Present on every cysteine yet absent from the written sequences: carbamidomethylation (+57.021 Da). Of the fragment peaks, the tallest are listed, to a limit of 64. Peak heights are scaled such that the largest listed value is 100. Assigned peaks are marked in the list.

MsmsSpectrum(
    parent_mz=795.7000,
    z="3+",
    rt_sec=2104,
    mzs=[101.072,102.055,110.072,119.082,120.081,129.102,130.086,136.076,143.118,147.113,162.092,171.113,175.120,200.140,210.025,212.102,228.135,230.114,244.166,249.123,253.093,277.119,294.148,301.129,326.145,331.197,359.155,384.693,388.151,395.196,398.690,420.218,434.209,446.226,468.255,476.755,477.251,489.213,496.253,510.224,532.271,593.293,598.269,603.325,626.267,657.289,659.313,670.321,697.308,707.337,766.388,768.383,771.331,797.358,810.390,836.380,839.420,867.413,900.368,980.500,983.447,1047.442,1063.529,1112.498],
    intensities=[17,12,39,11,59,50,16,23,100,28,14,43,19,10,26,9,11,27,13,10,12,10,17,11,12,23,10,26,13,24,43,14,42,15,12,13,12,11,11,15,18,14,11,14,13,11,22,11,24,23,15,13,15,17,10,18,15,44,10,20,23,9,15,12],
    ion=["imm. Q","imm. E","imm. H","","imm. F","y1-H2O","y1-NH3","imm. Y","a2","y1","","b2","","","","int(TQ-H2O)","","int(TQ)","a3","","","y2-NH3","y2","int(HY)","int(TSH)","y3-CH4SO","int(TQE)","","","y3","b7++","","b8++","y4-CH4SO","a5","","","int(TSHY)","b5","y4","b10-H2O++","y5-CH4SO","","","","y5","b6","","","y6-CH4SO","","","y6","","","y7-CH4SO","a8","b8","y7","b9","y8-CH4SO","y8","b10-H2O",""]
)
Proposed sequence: AVTSHYHAITQEFENFDTM(+15.99)K 0.99
Modified residues: oxidation on M19
From protein: EF-hand calcium-binding domain-containing protein 6 (EFCAB6, Q5THR3)
Residues: 1173-1192
Species: Homo sapiens
Precursor neutral mass: 2384.078 Da

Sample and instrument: The analysed material came from Homo sapiens. Protein cleavage by trypsin. For these spectra the fragmentation method was HCD.